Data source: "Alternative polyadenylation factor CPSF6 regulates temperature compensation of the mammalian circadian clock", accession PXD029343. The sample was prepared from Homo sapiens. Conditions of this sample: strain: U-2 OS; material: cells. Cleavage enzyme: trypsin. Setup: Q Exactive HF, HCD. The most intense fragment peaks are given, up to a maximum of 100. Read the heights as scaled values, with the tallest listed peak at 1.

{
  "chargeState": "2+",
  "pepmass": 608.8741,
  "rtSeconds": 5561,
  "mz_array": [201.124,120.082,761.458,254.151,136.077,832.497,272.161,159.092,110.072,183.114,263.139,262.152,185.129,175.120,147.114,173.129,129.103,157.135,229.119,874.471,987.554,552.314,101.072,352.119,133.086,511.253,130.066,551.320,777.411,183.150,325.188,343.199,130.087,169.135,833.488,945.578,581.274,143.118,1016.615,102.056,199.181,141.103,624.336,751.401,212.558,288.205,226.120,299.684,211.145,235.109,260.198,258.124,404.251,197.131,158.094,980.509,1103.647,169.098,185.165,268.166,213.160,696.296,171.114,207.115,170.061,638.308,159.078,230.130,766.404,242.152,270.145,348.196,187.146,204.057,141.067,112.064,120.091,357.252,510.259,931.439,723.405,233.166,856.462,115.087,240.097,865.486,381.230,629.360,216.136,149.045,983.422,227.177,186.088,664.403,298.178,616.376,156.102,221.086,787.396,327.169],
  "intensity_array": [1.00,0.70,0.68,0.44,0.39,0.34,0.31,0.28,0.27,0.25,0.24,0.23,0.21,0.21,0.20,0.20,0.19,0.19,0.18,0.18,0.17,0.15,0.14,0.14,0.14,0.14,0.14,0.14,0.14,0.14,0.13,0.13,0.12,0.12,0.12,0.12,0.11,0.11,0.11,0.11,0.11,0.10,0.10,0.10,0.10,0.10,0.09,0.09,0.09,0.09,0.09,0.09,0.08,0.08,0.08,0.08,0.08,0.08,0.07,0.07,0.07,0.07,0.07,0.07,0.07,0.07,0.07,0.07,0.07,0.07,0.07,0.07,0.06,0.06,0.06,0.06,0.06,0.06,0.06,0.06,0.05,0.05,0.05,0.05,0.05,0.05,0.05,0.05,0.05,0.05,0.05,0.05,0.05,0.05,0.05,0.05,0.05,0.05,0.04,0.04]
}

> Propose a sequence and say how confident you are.
LSALAPLFGSLK
Match probability: 99%
Alternatives: none

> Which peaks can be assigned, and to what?
201.124 b(2); 120.082 immonium F; 761.458 y(7); 254.151 b(3)-H2O; 832.497 y(8); 272.161 b(3); 183.114 b(2)-H2O; 147.114 y(1); 173.129 a(2); 129.103 y(1)-H2O; 551.320 y(5); 343.199 int(SALA); 130.087 y(1)-NH3; 945.578 y(9); 1016.615 y(10); 260.198 y(2); 404.251 y(4); 1103.647 y(11); 381.230 y(7)++; 664.403 y(6)